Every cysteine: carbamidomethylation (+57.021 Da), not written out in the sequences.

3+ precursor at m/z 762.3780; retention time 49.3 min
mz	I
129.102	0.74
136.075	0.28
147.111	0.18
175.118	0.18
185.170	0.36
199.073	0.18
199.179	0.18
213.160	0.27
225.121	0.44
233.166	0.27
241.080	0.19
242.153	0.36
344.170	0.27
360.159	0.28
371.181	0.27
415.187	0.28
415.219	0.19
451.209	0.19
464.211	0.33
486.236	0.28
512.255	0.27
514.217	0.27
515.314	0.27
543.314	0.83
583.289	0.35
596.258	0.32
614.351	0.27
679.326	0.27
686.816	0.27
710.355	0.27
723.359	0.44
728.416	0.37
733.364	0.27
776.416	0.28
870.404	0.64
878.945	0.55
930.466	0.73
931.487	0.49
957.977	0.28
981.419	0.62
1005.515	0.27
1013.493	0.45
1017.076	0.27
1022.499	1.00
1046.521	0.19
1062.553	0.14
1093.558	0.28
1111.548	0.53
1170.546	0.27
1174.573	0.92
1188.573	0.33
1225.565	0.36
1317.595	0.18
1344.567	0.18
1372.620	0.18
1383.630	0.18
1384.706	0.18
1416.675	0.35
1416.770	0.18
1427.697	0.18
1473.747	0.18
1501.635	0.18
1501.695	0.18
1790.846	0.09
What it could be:
- LQESAPDRVDPFMANAPAEVK, fairly confident, 90%
Chemical formula: C99H157N27O33S; Mass error: -1.6 ppm; Explained intensity: 39%; Cleavages seen: 8 of 20; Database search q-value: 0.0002; Taxon: Cyprinus carpio; Residues the ladder does not order: L1-Q2, S4-A5, P6-D10, P11-F12, M13-N15, P17-V20
Fragment matches:
1022.499: y19++
1174.573: y11
543.314: y5
129.102: y1-H2O
930.466: y9
878.945: y16++
1111.548: b10
1013.493: y19-H2O++
225.121: b2-NH3
242.153: b2
583.289: int. PDRVD
486.236: int. DRVD
360.159: int. DPF
957.977: y18++
614.351: y6
147.111: y1

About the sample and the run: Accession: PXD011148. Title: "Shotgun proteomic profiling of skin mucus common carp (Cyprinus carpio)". This sample is of Cyprinus carpio origin. Peptides were generated by digestion with trypsin. Mass spectrometer: TripleTOF 5600.